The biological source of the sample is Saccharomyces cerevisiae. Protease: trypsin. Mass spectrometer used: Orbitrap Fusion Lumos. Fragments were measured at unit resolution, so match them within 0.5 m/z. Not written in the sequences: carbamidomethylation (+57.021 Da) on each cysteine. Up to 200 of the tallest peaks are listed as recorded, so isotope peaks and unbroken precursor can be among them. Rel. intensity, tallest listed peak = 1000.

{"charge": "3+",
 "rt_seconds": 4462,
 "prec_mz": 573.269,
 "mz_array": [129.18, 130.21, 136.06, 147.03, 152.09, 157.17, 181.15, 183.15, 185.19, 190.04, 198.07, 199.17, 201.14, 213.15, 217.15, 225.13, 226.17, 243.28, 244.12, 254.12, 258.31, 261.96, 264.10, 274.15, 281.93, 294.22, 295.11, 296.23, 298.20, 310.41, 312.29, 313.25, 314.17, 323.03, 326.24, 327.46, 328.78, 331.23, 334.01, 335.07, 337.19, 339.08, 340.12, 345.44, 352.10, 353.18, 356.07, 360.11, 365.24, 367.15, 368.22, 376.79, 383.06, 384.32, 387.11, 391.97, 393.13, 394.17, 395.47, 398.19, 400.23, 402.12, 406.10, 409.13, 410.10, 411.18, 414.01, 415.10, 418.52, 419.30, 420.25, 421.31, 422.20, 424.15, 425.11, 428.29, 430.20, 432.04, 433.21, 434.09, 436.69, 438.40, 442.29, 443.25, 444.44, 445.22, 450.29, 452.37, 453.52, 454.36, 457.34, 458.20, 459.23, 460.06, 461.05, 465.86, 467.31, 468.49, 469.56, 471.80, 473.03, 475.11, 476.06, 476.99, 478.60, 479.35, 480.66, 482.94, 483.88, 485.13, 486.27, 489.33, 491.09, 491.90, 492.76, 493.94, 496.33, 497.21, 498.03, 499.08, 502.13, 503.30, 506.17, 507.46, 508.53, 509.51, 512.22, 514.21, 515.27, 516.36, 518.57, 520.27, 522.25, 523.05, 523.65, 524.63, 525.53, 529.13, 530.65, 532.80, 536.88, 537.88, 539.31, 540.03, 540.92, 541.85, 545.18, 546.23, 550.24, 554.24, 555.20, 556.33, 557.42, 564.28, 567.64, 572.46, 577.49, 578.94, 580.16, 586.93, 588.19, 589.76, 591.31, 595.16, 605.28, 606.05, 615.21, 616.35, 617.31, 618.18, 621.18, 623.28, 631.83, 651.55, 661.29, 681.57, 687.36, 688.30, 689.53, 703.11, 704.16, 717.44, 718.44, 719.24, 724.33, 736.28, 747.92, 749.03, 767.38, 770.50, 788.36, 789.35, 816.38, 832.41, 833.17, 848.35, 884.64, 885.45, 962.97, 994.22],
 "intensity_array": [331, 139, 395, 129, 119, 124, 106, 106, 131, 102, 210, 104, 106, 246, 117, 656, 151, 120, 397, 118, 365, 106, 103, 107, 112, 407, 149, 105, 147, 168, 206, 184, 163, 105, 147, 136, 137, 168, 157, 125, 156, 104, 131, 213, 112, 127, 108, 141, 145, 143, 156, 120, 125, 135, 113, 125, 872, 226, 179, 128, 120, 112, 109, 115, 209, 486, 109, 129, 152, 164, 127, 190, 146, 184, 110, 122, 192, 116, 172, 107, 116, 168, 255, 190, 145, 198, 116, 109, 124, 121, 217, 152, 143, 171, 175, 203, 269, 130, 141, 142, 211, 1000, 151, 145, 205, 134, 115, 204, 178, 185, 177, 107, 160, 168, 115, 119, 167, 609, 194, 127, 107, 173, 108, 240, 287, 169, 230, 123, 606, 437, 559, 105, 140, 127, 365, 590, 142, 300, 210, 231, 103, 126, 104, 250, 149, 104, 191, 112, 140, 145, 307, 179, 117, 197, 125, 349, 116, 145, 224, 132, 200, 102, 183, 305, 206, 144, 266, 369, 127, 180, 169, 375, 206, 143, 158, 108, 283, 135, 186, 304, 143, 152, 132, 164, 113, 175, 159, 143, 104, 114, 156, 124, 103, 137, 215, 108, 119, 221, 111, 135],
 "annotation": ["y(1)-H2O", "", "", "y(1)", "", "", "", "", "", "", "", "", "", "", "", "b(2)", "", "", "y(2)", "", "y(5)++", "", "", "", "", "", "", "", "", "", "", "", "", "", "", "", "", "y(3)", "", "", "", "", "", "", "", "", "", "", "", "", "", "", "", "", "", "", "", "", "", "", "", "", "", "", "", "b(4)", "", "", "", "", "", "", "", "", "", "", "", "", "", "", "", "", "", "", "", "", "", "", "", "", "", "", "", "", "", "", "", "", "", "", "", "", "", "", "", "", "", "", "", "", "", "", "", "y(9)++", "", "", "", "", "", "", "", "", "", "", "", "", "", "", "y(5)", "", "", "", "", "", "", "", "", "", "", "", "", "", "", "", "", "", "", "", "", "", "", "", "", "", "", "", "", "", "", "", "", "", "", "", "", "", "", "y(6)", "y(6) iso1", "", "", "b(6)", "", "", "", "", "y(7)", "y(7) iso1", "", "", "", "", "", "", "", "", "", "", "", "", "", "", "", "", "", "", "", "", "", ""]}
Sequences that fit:
1. SHSVPDLNT(+79.97)ATPSSPK: 0.95
Intensity explained: 12%
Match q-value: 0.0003
From protein: Low affinity vacuolar monovalent cation/H(+) antiporter (VNX1, P42839)
Location: 108-123